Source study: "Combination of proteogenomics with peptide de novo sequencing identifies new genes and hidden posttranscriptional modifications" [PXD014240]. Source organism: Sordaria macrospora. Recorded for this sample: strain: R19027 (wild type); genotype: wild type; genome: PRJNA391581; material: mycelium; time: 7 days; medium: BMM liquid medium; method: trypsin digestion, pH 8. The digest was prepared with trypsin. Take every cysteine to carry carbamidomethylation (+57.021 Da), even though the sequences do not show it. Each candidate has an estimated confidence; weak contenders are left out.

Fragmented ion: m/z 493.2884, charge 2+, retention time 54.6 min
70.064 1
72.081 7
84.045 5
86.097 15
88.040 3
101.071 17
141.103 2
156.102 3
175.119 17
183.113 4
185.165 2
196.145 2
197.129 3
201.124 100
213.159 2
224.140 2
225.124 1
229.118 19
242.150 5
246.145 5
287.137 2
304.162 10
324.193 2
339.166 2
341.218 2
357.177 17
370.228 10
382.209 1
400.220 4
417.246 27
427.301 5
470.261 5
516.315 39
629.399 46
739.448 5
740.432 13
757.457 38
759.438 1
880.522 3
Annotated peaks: 72.081: Imm-V, 84.045: Imm-E-H2O, 86.097: Imm-L/I, 88.040: a1, 101.071: Imm-Q, 175.119: y1, 185.165: internal LV-CO, 201.124: a2, 213.159: internal LV, 229.118: b2, 242.150: internal IQ, 287.137: y2-NH3, 304.162: y2, 339.166: b3-H2O, 341.218: internal QLV, 357.177: b3, 370.228: y6-H2O^2, 400.220: y3-NH3, 417.246: y3, 470.261: b4, 516.315: y4, 629.399: y5, 739.448: y6-H2O, 740.432: y6-NH3, 757.457: y6
Proposed peptide: DIQLVLER 99%
Modifications: none
Formula: C43H76N12O14
Intensity explained: 92%
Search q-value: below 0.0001
Organism: Sordaria macrospora